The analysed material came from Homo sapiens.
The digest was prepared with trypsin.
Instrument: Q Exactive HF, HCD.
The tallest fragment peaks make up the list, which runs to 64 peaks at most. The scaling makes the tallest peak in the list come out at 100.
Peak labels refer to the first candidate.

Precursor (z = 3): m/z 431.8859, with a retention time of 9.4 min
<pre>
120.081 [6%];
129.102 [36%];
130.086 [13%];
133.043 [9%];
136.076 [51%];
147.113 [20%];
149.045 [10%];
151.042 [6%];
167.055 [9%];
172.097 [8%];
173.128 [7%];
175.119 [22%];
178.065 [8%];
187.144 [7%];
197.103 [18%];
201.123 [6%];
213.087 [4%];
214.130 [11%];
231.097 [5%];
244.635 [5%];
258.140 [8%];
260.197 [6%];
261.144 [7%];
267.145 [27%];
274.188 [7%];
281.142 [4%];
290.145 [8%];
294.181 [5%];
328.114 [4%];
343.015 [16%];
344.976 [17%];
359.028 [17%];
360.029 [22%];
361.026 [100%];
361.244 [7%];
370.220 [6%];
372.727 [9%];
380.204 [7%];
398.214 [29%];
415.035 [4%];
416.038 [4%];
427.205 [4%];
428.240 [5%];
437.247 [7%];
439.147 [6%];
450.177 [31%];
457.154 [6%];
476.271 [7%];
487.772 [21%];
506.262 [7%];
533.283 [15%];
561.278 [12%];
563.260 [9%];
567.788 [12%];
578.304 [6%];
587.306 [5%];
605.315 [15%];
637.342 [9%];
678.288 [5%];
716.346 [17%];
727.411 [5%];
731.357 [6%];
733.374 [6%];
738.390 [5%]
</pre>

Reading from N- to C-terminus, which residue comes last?
Lysine, symbol K.

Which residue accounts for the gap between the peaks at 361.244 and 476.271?
The gap comes to 115.027. The residue that fits is aspartate (D), residue mass 115.027.

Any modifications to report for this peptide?
Negative.

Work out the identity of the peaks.
147.113: y1
260.197: y2
361.244: y3
476.271: y4
605.315: y5
733.374: y6
214.130: b2
398.214: b4
561.278: b5
281.142: b5²⁺
129.102: y1-H2O
130.086: y1-NH3
587.306: y5-H2O
716.346: y6-NH3
197.103: b2-NH3
380.204: b4-H2O
370.220: a4
533.283: a5
136.076: imm Y

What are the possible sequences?
GRPSYQEDTIK
Estimated confidence: 0.99

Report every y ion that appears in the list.
y1, y2, y3, y4, y5 and y6.

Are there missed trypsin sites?
Zero.

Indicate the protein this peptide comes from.
KH domain-containing protein 3 (KHDC3L, Q587J8), residues 91 to 101.

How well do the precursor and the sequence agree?
The error is -0.2 ppm relative to the theoretical m/z of 431.8860.